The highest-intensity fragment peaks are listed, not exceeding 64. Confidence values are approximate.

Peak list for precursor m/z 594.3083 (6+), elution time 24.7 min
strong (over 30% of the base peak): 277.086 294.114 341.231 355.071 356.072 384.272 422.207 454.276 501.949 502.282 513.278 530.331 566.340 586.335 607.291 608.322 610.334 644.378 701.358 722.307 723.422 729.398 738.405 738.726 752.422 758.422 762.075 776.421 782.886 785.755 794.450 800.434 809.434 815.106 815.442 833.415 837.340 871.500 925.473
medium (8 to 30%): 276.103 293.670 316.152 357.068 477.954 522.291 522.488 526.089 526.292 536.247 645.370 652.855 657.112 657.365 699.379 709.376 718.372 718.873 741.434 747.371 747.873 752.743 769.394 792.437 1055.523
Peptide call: RVKSDDLERKLETARQESAAAAKAVDDANKQM[+15.9949] - probable
Formula: C145H250N48O54S | Calculated monoisotopic mass: 3559.8013 Da | Mass error: +1.4 ppm | Explained intensity: 31% | Bond coverage: 13 of 31 | Source protein: OmpA-like domain-containing protein (NITMOv2_2507, A0A0K2GD97) | Protein positions: 128-159 | Protein's organism: Nitrospira moscoviensis | Measured neutral mass: 3559.806 Da | Cleavage: one end was not made by the enzyme
Peak assignments:
785.755 → b21+++
454.276 → b4-NH3
809.434 → b22+++
762.075 → b20+++
837.340 → y7
738.405 → b19+++
701.358 → b6
586.335 → b5
422.207 → y3
384.272 → b3
925.473 → b8-H2O
277.086 → y2-NH3
294.114 → y2
607.291 → y5
722.307 → y6
276.103 → y2-H2O
536.247 → y4
293.670 → b5++

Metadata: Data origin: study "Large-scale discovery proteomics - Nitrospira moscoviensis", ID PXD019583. Species of origin: Nitrospira moscoviensis. Conditions of this sample: strain: M-1; genome: NZ_CP011801.1; material: cells; medium: NOB mineral salts medium with nitrite; setting: membrane bioreactor, steady state; extract: membrane protein fraction (DDM solubilised). Protein cleavage by chymotrypsin. The measurements were made on Q Exactive.